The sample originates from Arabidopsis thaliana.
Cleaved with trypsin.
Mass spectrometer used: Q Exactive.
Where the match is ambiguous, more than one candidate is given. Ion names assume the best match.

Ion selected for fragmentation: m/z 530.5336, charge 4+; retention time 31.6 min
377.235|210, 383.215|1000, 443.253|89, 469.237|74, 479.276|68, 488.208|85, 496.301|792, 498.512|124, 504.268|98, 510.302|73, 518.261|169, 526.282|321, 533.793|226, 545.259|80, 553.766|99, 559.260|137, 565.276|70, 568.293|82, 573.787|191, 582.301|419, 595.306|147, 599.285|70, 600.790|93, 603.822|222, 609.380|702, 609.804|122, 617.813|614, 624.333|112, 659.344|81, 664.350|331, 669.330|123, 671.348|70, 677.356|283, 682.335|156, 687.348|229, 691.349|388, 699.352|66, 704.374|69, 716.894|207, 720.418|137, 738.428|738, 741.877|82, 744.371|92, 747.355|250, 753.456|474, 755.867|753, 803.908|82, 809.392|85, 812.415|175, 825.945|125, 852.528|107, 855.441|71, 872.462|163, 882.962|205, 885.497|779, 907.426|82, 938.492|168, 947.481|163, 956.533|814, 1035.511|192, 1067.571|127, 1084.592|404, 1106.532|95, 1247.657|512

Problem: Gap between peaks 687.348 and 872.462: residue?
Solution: The observed gap, 185.114, agrees with the residue mass of lysine (K) with carbamidomethylation, 185.116.

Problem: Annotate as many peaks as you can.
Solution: 383.215 y(3), 956.533 y(8), 496.301 y(4), 885.497 y(7), 755.867 b(12)²⁺, 738.428 y(6), 609.380 y(5), 617.813 b(10)²⁺, 1247.657 y(10), 582.301 b(9)²⁺, 1084.592 y(9), 691.349 b(11)²⁺, 664.350 y(16)³⁺, 526.282 precursor-NH3⁴⁺, 747.355 b(12)-NH3²⁺, 687.348 b(6), 533.793 y(9)-H2O²⁺, 716.894 y(11)²⁺, 882.962 y(14)²⁺, 1035.511 b(8), 573.787 b(9)-NH3²⁺, 812.415 b(13)²⁺, 518.261 b(8)²⁺, 938.492 y(15)-H2O²⁺, 947.481 y(15)²⁺, 872.462 b(7), 682.335 b(11)-H2O²⁺, 720.418 y(6)-H2O, 1067.571 y(9)-NH3, 825.945 y(13)²⁺, 498.512 y(16)⁴⁺, 669.330 b(6)-H2O, 624.333 y(10)²⁺, 744.371 int(PENFAK[+57.0215]), 443.253 y(7)²⁺, 803.908 b(13)-NH3²⁺, 469.237 b(4), 855.441 b(7)-NH3, 599.285 b(5)-NH3, 479.276 y(4)-NH3

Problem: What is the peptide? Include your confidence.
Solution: KPENFAK[+57.0215]YQAFELIHAR
Estimated confidence: 90%
Close rivals: n/a